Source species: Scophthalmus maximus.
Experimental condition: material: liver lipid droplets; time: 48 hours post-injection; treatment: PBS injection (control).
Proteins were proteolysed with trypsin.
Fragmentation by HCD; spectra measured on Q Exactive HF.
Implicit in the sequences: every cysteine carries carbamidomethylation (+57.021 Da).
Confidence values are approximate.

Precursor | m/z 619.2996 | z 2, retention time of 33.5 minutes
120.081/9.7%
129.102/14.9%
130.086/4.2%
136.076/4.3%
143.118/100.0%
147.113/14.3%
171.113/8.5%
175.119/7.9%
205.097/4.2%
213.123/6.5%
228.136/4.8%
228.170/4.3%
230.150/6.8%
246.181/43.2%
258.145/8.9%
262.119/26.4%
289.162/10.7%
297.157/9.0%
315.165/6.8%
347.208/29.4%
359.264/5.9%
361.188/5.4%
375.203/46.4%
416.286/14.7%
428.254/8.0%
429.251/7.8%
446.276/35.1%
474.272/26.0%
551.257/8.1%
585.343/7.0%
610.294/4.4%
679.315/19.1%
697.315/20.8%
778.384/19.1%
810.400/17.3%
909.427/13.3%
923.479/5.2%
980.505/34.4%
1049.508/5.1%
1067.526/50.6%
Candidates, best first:
  GIGTMVQFN(deam)NR 0.75
  GIGTMVQFNN(deam)R 0.10
Neutral mass: 1236.585 Da
Assignments under the best match:
120.081/9.7% imm. F
129.102/14.9% unassigned
130.086/4.2% unassigned
136.076/4.3% unassigned
143.118/100.0% a2
147.113/14.3% unassigned
171.113/8.5% b2
175.119/7.9% y1
205.097/4.2% unassigned
213.123/6.5% unassigned
228.136/4.8% b3
228.170/4.3% unassigned
230.150/6.8% unassigned
246.181/43.2% unassigned
258.145/8.9% unassigned
262.119/26.4% unassigned
289.162/10.7% y2
297.157/9.0% unassigned
315.165/6.8% unassigned
347.208/29.4% unassigned
359.264/5.9% unassigned
361.188/5.4% unassigned
375.203/46.4% internal-VQF
416.286/14.7% unassigned
428.254/8.0% unassigned
429.251/7.8% unassigned
446.276/35.1% unassigned
474.272/26.0% unassigned
551.257/8.1% y4
585.343/7.0% unassigned
610.294/4.4% precursor-H2O 2+
679.315/19.1% y5
697.315/20.8% unassigned
778.384/19.1% y6
810.400/17.3% unassigned
909.427/13.3% y7
923.479/5.2% unassigned
980.505/34.4% unassigned
1049.508/5.1% unassigned
1067.526/50.6% unassigned